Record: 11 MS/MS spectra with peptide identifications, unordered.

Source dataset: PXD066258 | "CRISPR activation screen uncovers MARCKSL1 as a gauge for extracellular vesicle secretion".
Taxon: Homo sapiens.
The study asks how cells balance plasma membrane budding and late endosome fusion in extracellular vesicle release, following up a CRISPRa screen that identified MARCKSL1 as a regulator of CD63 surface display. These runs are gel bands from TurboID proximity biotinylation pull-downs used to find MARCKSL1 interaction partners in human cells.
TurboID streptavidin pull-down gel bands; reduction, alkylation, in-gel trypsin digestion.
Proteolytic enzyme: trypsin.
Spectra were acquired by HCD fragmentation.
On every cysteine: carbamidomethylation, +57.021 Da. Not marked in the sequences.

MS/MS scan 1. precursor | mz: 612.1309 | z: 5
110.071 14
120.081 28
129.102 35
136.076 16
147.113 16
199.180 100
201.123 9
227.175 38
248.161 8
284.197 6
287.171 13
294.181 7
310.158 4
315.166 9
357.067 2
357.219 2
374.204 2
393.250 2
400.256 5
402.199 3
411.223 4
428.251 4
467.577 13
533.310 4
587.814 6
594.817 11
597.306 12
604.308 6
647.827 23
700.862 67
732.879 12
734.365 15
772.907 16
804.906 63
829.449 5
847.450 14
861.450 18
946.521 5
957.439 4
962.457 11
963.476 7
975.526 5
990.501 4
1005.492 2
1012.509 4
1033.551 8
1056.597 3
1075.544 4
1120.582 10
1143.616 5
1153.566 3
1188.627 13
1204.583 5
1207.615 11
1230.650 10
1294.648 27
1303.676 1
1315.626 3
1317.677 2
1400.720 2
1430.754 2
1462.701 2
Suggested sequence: IIAQKIYGADDIELLPEAQHKAEVYTK (confidence 90%)
Organism: Homo sapiens
Fragment annotation: immonium H (110.071) | y(1)-H2O+ (129.102) | immonium Y (136.076) | y(1)+ (147.113) | a(2)+ (199.180) | b(2)+ (227.175) | y(2)+ (248.161) | y(3)+ (411.223) | int. KAEV (428.251) | y(12)+++ (467.577) | int. QKIY (533.310) | y(10)++ (587.814) | b(11)++ (594.817) | y(12)++ (700.862) | y(8)+ (975.526) | b(11)+ (1188.627) | y(11)+ (1303.676) | y(12)+ (1400.720) | b(13)+ (1430.754)

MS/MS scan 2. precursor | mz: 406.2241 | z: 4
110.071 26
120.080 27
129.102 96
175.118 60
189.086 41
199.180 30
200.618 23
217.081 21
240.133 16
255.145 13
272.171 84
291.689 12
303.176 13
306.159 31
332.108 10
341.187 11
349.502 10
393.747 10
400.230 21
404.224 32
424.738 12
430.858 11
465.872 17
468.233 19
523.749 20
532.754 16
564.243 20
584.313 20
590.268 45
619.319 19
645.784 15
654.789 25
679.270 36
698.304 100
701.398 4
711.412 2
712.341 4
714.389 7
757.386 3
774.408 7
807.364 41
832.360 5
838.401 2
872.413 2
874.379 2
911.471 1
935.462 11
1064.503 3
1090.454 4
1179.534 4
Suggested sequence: RKDPLTHTSNSLPR (confidence 90%)
Organism: Homo sapiens
Fragment annotation: immonium H (110.071) | y(1)+ (175.118) | b(3)++ (200.618) | y(2)-NH3+ (255.145) | y(2)+ (272.171) | b(3)+ (400.230) | b(7)++ (424.738) | b(11)++ (619.319) | b(6)+ (711.412) | y(7)-NH3+ (757.386) | y(7)+ (774.408) | y(8)+ (911.471)

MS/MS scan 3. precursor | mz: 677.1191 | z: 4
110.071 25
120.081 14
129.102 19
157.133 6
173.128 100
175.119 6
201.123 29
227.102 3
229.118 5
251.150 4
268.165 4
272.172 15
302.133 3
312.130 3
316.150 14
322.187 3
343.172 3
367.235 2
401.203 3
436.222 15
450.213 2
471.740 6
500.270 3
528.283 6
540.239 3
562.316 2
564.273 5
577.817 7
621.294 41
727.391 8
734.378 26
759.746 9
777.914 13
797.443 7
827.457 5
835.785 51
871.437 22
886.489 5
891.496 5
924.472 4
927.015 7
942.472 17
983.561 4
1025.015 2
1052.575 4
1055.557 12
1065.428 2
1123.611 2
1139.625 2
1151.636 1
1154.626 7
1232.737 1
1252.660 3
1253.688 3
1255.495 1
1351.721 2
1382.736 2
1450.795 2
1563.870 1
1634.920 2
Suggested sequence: TVDLSSHLAKVTAEVVLAHLGGGSTSR (confidence 99%)
Organism: Homo sapiens
Fragment annotation: immonium H (110.071) | a(2)+ (173.128) | y(1)+ (175.119) | b(2)+ (201.123) | int. DL (229.118) | int. HL (251.150) | int. TAE (302.133) | int. SSH (312.130) | b(3)+ (316.150) | int. HLA (322.187) | int. VTAE (401.203) | y(9)++ (436.222) | y(10)++ (471.740) | y(11)++ (528.283) | y(6)+ (564.273) | y(12)++ (577.817) | y(7)+ (621.294) | y(15)++ (727.391) | y(8)+ (734.378) | y(23)+++ (759.746) | y(16)++ (777.914) | y(24)+++ (797.443) | y(25)+++ (835.785) | y(9)+ (871.437) | y(18)++ (891.496) | b(9)+ (924.472) | y(19)++ (927.015) | y(10)+ (942.472) | y(20)++ (983.561) | b(10)+ (1052.575) | y(11)+ (1055.557) | b(11)+ (1151.636) | y(12)+ (1154.626) | y(13)+ (1253.688) | y(14)+ (1382.736)

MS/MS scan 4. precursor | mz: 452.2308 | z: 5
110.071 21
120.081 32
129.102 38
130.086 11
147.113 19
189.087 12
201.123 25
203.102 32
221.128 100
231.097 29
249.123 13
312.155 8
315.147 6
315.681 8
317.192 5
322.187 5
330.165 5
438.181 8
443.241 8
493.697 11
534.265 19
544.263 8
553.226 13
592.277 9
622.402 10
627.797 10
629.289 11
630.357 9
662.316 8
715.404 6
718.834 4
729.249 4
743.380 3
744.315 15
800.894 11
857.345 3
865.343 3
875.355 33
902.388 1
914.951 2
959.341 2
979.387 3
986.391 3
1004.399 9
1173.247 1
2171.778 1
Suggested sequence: LSEVDIDDDERPHNPHKIK (confidence 90%)
Organism: Homo sapiens
Fragment annotation: immonium H (110.071) | y(1)-H2O+ (129.102) | y(1)-NH3+ (130.086) | y(1)+ (147.113) | b(2)+ (201.123) | b(3)-H2O+ (312.155) | b(3)+ (330.165) | y(13)+++ (534.265) | b(5)+ (544.263) | y(5)+ (622.402) | y(12)++ (743.380) | y(13)++ (800.894) | y(15)++ (914.951)

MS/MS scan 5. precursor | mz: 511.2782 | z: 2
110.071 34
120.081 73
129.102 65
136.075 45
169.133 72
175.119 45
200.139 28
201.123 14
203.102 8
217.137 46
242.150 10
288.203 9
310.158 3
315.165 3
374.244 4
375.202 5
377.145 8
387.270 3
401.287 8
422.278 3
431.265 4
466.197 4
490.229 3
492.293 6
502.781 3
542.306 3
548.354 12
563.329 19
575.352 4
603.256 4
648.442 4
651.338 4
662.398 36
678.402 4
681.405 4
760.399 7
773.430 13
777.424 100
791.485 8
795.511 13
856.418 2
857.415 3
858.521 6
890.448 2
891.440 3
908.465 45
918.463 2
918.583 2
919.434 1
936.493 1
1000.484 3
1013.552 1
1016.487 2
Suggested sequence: LMDNFLIR (confidence 99%)
Organism: Homo sapiens
Fragment annotation: immonium F (120.081) | y(1)+ (175.119) | a(2)+ (217.137) | y(2)+ (288.203) | int. FLI (374.244) | int. NFL (375.202) | int. DNF (377.145) | y(3)+ (401.287) | int. DNFL (490.229) | y(4)+ (548.354) | b(5)-H2O+ (603.256) | y(5)+ (662.398) | y(6)-NH3+ (760.399) | y(6)+ (777.424) | y(7)-H2O+ (890.448) | y(7)-NH3+ (891.440) | y(7)+ (908.465)

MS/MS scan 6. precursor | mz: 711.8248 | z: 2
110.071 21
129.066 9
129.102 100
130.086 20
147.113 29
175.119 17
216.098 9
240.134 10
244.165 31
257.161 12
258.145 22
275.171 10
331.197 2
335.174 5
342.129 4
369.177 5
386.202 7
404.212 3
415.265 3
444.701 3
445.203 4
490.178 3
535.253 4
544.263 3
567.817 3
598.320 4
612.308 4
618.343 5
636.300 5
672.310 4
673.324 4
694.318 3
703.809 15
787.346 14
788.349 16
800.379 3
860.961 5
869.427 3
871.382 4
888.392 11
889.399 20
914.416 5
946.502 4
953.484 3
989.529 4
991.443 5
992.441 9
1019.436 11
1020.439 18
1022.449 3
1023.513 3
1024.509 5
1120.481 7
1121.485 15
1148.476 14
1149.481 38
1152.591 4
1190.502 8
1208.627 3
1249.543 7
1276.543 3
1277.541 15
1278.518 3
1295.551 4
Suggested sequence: SRWNQDTMEQK (confidence 99%)
Organism: Homo sapiens
Fragment annotation: y(1)-H2O+ (129.102) | y(1)-NH3+ (130.086) | y(1)+ (147.113) | y(2)-H2O+ (257.161) | y(2)-NH3+ (258.145) | y(2)+ (275.171) | y(3)-H2O+ (386.202) | y(3)+ (404.212) | b(7)++ (444.701) | b(7)++ isotope (445.203) | y(4)+ (535.253) | b(4)+ (544.263) | y(5)+ (636.300) | b(6)+ (787.346) | b(7)+ (888.392) | a(8)+ (991.443) | b(8)+ (1019.436) | a(9)+ (1120.481) | b(9)+ (1148.476) | b(10)+ (1276.543)

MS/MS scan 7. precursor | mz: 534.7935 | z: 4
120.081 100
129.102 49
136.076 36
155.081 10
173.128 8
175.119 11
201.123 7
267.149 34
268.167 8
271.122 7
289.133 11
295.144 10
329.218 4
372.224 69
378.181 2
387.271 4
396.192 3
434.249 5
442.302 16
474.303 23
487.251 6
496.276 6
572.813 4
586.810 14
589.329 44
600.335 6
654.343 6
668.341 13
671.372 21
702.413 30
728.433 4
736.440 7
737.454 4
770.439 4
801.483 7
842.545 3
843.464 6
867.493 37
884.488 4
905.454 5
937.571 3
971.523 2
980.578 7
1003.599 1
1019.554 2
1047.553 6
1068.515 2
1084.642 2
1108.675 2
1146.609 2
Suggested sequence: CKPEYKVPGLYVIDSIVR (confidence 99%)
Fragment annotation: immonium Y (136.076) | y(1)+ (175.119) | int. PGL (268.167) | b(2)-H2O+ (271.122) | b(2)+ (289.133) | y(3)+ (387.271) | y(4)+ (474.303) | b(10)++ (586.810) | y(5)+ (589.329) | b(11)++ (668.341) | y(6)+ (702.413) | y(7)+ (801.483) | b(7)+ (905.454)

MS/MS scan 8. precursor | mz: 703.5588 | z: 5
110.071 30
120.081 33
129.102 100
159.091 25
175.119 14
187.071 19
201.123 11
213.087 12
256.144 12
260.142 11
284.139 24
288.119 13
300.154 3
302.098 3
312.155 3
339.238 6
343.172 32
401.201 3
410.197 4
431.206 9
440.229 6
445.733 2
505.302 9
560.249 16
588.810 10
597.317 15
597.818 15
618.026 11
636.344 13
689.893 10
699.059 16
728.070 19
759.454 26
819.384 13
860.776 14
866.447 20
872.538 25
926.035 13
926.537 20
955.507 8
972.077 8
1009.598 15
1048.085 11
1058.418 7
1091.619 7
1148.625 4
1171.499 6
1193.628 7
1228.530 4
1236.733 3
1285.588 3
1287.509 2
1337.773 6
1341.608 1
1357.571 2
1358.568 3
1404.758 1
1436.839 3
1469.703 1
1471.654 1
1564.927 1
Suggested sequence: MKPWFEVGDENSGWSAQKVTNLHLMLQLVR (confidence 90%)
Organism: Homo sapiens
Fragment annotation: immonium H (110.071) | immonium F (120.081) | immonium W (159.091) | y(1)+ (175.119) | b(2)+ (260.142) | int. GDE (302.098) | b(6)++ (410.197) | int. PWF (431.206) | y(8)++ (505.302) | int. PWFE (560.249) | y(6)+ (759.454) | b(6)+ (819.384) | y(7)+ (872.538) | y(16)++ (926.035) | y(16)++ isotope (926.537) | y(8)+ (1009.598) | y(10)+ (1236.733) | y(11)+ (1337.773) | y(12)+ (1436.839) | y(13)+ (1564.927)

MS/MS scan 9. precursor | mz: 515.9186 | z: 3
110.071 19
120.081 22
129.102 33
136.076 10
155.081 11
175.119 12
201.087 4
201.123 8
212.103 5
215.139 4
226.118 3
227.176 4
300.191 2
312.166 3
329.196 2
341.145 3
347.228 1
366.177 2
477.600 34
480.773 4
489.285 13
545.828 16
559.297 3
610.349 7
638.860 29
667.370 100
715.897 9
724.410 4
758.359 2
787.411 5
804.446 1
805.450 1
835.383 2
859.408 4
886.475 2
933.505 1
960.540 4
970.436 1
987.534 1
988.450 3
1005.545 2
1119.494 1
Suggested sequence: LLEAMETCNHSLK (confidence 90%)
Organism: Homo sapiens
Fragment annotation: immonium H (110.071) | y(1)-H2O+ (129.102) | b(2)+ (227.176) | y(3)+ (347.228) | y(6)+ (758.359) | y(7)+ (859.408) | y(8)-H2O+ (970.436) | y(8)+ (988.450) | y(9)+ (1119.494)

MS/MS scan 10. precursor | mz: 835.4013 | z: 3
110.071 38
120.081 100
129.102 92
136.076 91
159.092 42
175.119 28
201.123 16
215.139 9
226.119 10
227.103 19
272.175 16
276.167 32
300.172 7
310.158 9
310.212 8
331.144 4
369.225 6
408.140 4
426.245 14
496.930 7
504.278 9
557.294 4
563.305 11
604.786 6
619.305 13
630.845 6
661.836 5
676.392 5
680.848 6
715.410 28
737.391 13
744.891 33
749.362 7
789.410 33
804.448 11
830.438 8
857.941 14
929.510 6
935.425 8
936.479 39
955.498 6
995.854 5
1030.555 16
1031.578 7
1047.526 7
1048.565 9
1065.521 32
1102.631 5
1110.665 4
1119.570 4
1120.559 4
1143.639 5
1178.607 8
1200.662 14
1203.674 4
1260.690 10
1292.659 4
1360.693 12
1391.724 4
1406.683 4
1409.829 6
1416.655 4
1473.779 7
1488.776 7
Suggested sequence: YTKDGPCIYNNLEFGIDLDTR (confidence 90%)
Organism: Homo sapiens
Fragment annotation: immonium F (120.081) | immonium Y (136.076) | y(1)+ (175.119) | y(2)+ (276.167) | y(5)++ (310.158) | y(4)+ (504.278) | y(5)+ (619.305) | y(7)+ (789.410) | b(8)+ (935.425) | y(8)+ (936.479) | y(9)+ (1065.521) | y(10)+ (1178.607) | y(11)+ (1292.659) | y(12)+ (1406.683)

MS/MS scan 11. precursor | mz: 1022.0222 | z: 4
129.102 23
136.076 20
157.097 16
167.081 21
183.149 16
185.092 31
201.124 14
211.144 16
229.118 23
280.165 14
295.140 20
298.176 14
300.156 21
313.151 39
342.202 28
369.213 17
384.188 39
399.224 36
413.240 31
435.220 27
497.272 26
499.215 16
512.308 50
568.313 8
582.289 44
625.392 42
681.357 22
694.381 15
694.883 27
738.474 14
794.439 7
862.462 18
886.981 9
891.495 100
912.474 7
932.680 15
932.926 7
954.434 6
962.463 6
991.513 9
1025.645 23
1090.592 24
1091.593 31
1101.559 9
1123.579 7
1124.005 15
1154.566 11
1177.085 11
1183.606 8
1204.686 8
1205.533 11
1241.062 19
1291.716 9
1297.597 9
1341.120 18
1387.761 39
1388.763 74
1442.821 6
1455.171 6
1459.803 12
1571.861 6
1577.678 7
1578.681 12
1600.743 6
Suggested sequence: IDLAVLLGKTPSTMENDSSNLDPSQAPSLAQPLVFSNSK (confidence 90%)
Organism: Homo sapiens
Fragment annotation: y(1)-H2O+ (129.102) | a(2)+ (201.124) | b(2)+ (229.118) | int. PSL-H2O (280.165) | int. PSQ-H2O (295.140) | int. PSL (298.176) | int. DLA (300.156) | int. PSQ (313.151) | b(3)+ (342.202) | int. APSL (369.213) | int. PSQA (384.188) | int. DLAV (399.224) | b(4)+ (413.240) | y(4)+ (435.220) | int. PSLAQ (497.272) | b(5)+ (512.308) | y(5)+ (582.289) | b(6)+ (625.392) | y(6)+ (681.357) | y(13)++ (694.381) | b(7)+ (738.474) | y(7)+ (794.439) | y(8)+ (891.495) | y(19)-NH3++ (991.513) | y(10)+ (1090.592) | y(10)+ isotope (1091.593) | y(13)+ (1387.761)